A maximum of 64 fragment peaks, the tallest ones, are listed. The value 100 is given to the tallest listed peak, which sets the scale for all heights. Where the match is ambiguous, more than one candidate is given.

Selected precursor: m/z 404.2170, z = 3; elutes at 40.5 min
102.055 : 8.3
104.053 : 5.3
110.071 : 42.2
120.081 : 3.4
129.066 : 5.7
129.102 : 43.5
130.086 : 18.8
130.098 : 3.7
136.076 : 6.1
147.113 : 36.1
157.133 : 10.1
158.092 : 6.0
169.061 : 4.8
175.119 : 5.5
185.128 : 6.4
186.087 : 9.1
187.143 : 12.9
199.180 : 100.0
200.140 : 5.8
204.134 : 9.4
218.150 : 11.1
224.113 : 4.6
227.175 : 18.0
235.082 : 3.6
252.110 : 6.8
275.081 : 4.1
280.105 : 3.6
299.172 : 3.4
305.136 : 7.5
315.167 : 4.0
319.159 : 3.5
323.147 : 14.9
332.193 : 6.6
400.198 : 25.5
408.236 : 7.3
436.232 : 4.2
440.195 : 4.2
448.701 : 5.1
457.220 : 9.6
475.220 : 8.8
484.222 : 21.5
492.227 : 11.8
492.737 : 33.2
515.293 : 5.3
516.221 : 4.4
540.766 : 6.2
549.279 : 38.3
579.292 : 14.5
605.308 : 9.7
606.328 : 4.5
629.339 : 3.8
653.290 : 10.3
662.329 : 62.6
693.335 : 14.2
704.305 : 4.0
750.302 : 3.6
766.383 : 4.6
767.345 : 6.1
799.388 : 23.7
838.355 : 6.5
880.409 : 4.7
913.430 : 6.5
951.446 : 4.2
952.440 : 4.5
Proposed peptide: LLANHGLC[Carbamidomethyl]NAK
Conf.: 0.99
Modified residues: carbamidomethylation on C8
Calculated monoisotopic mass: 1209.6288 Da
Matched intensity: 75%
Backbone bonds with an ion: 10 of 10
Residues the ladder does not order: none
Peak assignments:
m/z 110.071: H immonium
m/z 129.102: y1-H2O
m/z 130.086: y1-NH3
m/z 147.113: y1
m/z 157.133: internal-LA-CO
m/z 158.092: internal-AN-CO
m/z 185.128: internal-LA
m/z 186.087: internal-AN
m/z 199.180: a2
m/z 200.140: y2-H2O
m/z 218.150: y2
m/z 224.113: internal-NH-CO
m/z 227.175: b2
m/z 252.110: internal-NH
m/z 275.081: internal-C[Carbamidomethyl]N
m/z 299.172: internal-LAN
m/z 315.167: y3-NH3
m/z 323.147: internal-ANH
m/z 332.193: y3
m/z 400.198: y7^2
m/z 436.232: internal-LANH
m/z 448.701: y8-NH3^2
m/z 457.220: y8^2
m/z 484.222: y9-NH3^2
m/z 492.227: y4
m/z 492.737: y9^2
m/z 540.766: y10-NH3^2
m/z 549.279: y10^2
m/z 605.308: y5
m/z 662.329: y6
m/z 799.388: y7
m/z 913.430: y8

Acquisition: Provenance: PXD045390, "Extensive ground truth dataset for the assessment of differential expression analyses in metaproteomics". Enzyme: trypsin. Acquisition details: instrument Orbitrap Exploris 480, fragmentation HCD.